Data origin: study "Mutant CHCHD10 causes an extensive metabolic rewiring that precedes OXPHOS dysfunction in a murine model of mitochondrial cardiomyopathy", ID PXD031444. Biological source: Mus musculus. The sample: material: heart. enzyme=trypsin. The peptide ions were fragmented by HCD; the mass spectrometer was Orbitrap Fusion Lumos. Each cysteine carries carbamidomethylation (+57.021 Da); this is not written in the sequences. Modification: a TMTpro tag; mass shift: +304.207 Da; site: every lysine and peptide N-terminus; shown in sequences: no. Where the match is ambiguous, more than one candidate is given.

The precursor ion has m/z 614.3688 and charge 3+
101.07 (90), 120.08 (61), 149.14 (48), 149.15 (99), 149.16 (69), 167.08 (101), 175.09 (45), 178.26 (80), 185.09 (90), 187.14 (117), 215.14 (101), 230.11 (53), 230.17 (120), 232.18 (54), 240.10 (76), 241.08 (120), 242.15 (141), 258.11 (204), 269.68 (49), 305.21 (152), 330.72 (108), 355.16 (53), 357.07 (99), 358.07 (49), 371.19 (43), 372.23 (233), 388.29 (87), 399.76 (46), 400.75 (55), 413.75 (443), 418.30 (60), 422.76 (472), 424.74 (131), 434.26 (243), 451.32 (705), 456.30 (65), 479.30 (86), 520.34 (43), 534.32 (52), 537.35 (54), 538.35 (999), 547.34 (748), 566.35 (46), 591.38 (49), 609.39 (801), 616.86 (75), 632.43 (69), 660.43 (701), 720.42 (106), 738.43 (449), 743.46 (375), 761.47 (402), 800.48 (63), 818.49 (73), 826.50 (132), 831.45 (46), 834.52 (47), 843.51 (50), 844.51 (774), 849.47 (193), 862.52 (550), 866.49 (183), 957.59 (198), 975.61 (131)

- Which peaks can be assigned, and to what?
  {"451.32": "y1 +K", "538.35": "y2 +S", "269.68": "y2++", "609.39": "y3 +A", "738.43": "y4 +E", "866.49": "y5 +Q", "434.26": "b1 +E", "547.34": "b2 +L", "660.43": "b3 +L", "761.47": "b4 +T", "862.52": "b5 +T", "975.61": "b6 +L", "520.34": "y2-H2O", "591.38": "y3-H2O", "720.42": "y4-H2O", "849.47": "y5-NH3", "424.74": "y5-H2O++", "743.46": "b4-H2O", "844.51": "b5-H2O", "957.59": "b6-H2O", "632.43": "a3", "834.52": "a5", "187.14": "int LT-CO", "215.14": "int LT", "230.11": "int QE-CO", "240.10": "int QE-H2O", "242.15": "int LQ", "258.11": "int QE", "371.19": "int LQE", "101.07": "imm. Q", "305.21": "intact tag"}

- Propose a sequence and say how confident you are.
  {"ELLTTLQEASK": "99%"}

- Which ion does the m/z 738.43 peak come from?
  The ion y4 gives the peak at m/z 738.43; it corresponds to the last 4 residues (EASK), charge 1+.

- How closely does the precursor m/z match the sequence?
  The expected m/z is 614.3674, making the error +2.3 ppm.

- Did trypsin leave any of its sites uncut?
  None.